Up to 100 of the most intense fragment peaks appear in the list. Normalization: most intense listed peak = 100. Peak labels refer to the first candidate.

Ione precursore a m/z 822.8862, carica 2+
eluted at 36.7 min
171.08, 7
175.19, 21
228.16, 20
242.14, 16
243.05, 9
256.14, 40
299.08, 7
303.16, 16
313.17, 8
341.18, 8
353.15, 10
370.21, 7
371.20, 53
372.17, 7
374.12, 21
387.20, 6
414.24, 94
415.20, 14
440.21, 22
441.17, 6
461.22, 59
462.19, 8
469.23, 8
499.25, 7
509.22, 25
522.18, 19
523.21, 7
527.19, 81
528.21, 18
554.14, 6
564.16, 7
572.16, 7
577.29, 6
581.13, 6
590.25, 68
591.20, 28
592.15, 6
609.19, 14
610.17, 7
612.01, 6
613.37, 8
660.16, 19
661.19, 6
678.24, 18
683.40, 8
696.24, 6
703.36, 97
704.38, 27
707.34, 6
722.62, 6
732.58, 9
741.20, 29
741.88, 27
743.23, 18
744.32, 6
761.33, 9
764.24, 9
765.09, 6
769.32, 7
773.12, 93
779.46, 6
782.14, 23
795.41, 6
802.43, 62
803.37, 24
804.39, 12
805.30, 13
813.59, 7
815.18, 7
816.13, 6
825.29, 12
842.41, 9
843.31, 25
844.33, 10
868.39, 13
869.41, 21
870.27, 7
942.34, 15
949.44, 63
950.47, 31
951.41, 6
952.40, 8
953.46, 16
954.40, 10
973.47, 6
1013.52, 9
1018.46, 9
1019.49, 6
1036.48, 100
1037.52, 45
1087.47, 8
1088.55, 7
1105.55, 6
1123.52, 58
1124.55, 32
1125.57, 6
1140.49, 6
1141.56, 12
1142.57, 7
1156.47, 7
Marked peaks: {"175.19": "y1", "303.16": "y2", "374.12": "y3", "461.22": "y4", "590.25": "y5", "703.36": "y6", "802.43": "y7", "949.44": "y8", "1036.48": "y9", "1123.52": "y10", "256.14": "b2", "371.20": "b3", "522.18": "b4", "609.19": "b5", "696.24": "b6", "843.31": "b7", "942.34": "b8", "572.16": "y5-H2O", "1018.46": "y9-H2O", "1105.55": "y10-H2O", "353.15": "b3-H2O", "678.24": "b6-H2O", "825.29": "b7-H2O", "228.16": "a2", "581.13": "a5", "1156.47": "a10", "372.17": "b3 13C", "462.19": "y4 13C", "523.21": "b4 13C", "610.17": "b5 13C", "704.38": "y6 13C", "803.37": "y7 13C", "844.33": "b7 13C", "950.47": "y8 13C", "1037.52": "y9 13C", "1124.55": "y10 13C"}
Candidate peptides:
- RVDC(triox)SSFVIESAQR: good
Calculated monoisotopic mass: 1643.7573 Da; Error: +0.3 ppm; Cleavages seen: 12 of 13; Species: Homo sapiens; Order not shown by the fragments: R1-V2

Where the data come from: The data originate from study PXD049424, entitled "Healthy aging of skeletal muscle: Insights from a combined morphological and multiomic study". Sample from Homo sapiens. The sample: material: skeletal muscle biopsy; clinical group: healthy (no neuromuscular disorder); extract: whole tissue protein lysate, tryptic digest. The digesting enzyme was trypsin. The fragmentation method was HCD, and the measurements were made on Orbitrap Fusion Lumos. Fragment masses are of low resolution, good to about 0.5 m/z.